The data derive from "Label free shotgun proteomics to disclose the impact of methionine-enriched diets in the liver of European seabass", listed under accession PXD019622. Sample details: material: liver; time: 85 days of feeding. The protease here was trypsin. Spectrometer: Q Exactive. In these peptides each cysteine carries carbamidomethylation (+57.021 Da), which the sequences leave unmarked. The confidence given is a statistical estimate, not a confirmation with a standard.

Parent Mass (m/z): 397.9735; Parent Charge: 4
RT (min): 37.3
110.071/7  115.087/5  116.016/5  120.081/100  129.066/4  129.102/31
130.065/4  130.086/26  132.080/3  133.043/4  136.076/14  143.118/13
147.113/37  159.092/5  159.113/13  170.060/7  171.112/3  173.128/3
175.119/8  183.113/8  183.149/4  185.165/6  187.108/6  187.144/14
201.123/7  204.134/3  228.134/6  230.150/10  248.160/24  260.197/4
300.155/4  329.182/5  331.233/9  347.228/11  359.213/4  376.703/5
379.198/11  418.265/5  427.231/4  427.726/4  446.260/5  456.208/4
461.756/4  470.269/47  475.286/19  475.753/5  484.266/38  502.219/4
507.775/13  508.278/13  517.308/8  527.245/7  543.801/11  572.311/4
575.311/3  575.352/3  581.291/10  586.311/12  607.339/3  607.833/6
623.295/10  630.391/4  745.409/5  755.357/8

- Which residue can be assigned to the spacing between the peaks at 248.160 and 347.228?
  Gap of 99.068 observed, consistent with residue mass 99.068 for valine (V).

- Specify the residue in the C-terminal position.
  K (lysine).

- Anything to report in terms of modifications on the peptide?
  None.

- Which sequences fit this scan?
  * RGQCVRPLFGAVTK	99%

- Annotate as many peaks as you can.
  y1: 147.113
y2: 248.160
y3: 347.228
y4: 418.265
y5: 475.286
b4: 502.219
b6²⁺: 379.198
b7²⁺: 427.726
b8²⁺: 484.266
b10²⁺: 586.311
y1-H2O: 129.102
y1-NH3: 130.086
y2-H2O: 230.150
y4-NH3²⁺: 201.123
b8-NH3²⁺: 475.753
int(GA): 129.066
int(AV-CO): 143.118
int(AV): 171.112
int(GAV): 228.134
int(GAVT): 329.182
immonium F: 120.081
immonium C(cam): 133.043

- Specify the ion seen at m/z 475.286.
  m/z 475.286 = y5; the last 5 residues (GAVTK), charge 1+.

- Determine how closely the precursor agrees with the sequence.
  With a calculated m/z of 397.9740, the error comes to -1.2 ppm.

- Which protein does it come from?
  Fibrillin-1 (fbn1, A0A8P4KN02), residues 705 to 718.

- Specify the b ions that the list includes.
  b4, b6, b7, b8 and b10.